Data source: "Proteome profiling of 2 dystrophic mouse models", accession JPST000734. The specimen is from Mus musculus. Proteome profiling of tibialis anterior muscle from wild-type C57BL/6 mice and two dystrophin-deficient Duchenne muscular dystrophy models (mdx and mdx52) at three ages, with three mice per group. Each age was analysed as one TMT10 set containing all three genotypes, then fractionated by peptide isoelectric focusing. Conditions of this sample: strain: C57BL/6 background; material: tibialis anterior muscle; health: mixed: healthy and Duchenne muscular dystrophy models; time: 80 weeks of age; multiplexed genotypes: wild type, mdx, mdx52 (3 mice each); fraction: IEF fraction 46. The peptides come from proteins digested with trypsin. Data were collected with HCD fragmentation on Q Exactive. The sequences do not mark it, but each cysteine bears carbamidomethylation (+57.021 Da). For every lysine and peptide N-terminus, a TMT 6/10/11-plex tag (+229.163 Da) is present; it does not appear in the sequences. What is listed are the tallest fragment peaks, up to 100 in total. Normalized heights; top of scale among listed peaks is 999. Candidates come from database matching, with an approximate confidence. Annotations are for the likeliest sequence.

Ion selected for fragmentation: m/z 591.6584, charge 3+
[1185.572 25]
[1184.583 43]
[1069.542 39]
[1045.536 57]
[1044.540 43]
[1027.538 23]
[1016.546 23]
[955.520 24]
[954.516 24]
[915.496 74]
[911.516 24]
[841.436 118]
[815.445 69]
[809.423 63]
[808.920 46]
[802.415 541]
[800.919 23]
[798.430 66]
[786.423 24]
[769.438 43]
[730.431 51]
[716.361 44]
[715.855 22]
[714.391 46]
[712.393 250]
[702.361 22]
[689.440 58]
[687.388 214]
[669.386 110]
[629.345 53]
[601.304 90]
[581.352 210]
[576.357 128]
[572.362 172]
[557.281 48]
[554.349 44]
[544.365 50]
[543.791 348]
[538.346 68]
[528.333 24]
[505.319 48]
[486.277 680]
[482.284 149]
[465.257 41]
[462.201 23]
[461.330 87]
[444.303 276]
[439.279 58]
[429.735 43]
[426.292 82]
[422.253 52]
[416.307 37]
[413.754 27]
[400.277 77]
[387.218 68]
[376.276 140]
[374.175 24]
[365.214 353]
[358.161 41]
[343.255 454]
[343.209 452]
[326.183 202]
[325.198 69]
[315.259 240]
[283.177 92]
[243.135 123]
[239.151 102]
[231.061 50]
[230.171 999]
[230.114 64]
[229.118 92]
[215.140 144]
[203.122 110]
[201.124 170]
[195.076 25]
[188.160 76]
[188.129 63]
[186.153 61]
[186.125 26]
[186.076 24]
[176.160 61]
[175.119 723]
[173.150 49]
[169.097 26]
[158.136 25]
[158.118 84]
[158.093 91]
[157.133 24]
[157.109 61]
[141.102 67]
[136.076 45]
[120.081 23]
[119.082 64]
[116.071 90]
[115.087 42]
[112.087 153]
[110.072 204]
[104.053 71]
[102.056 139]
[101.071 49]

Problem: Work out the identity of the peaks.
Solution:
m/z 175.12: y1
m/z 343.21: y3
m/z 365.21: y6^2+
m/z 429.74: y7^2+
m/z 486.28: y8^2+
m/z 543.79: y9^2+
m/z 601.30: y10^2+
m/z 715.86: y12^2+
m/z 343.26: b1
m/z 444.30: b2
m/z 572.36: b3
m/z 687.39: b4
m/z 802.42: b5
m/z 915.50: b6
m/z 1044.54: b7
m/z 157.11: y1-H2O
m/z 158.09: y1-NH3
m/z 325.20: y3-H2O
m/z 326.18: y3-NH3
m/z 482.28: y4-NH3
m/z 581.35: y5-NH3
m/z 712.39: y6-NH3
m/z 841.44: y7-NH3
m/z 954.52: y8-NH3
m/z 1069.54: y9-NH3
m/z 1184.58: y10-NH3
m/z 426.29: b2-H2O
m/z 554.35: b3-H2O
m/z 315.26: a1
m/z 416.31: a2
m/z 544.37: a3
m/z 1016.55: a7
m/z 141.10: PA-CO internal
m/z 169.10: PA internal
m/z 201.12: DL-CO internal
m/z 215.14: LE-CO internal
m/z 229.12: DL internal
m/z 230.11: TQ internal
m/z 231.06: DD internal
m/z 243.14: LE internal
m/z 358.16: DLE internal
m/z 374.18: LEM internal
m/z 387.22: MVR internal
m/z 101.07: imm Q
m/z 102.06: imm E
m/z 104.05: imm M
m/z 112.09: imm R-NH3
m/z 230.17: cleaved tag
m/z 955.52: y8-NH3 isotope

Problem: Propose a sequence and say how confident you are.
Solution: LTQDDLEMVRPAR
Reliability: 0.99

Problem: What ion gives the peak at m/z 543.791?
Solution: m/z 543.791 is assigned as y9^2+, that is, the last 9 residues (DLEMVRPAR), charge 2+.

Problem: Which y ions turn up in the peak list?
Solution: y1, y3, y6, y7, y8, y9, y10 and y12.

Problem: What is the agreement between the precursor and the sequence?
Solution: +4.5 ppm, based on a calculated m/z of 591.6557.